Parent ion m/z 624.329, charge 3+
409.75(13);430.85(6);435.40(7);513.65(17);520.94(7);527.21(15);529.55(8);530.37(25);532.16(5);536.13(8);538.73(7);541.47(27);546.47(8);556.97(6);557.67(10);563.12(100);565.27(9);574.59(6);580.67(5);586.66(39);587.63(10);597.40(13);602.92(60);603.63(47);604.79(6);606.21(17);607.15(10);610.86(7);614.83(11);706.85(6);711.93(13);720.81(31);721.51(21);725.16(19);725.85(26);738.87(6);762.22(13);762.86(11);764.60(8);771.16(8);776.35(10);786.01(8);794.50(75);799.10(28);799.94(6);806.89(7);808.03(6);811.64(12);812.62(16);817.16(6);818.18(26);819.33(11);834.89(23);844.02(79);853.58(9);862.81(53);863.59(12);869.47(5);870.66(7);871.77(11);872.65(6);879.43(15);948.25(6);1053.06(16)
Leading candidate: LAVM[+15.9949]SFNHHPSIVFQK
Confidence: 0.99
Also possible: none
Modifications: oxidation on M4; Elemental formula: C86H131N23O22S; Monoisotopic mass: 1869.9560 Da; Share of listed intensity explained: 51%; Protein: Riboflavin biosynthesis protein (C8U37_10799, A0A2T5ILN9); Species: Trichococcus patagoniensis; Measured neutral mass: 1869.965 Da; Order not shown by the fragments: S5-F6, N7-H9, P10-I12
Peak identities:
y7 2+: 409.75
y4: 520.94
b9 2+: 527.21
y14 3+: 563.12
y15 3+: 586.66
y10 2+: 603.63
y12 2+: 720.81
b13 2+: 725.16
b7-NH3: 762.22
y13 2+: 794.50
b14 2+: 799.10
y7: 818.18
y7 isotope: 819.33
y14 2+: 844.02
b15 2+: 862.81
y15 2+: 879.43

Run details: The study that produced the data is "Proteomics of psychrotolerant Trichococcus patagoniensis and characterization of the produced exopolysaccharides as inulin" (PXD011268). Sample: Trichococcus patagoniensis. Enzyme: trypsin. Spectra from LTQ Orbitrap, fragmentation method CID. Fragment tolerance: 0.5 m/z.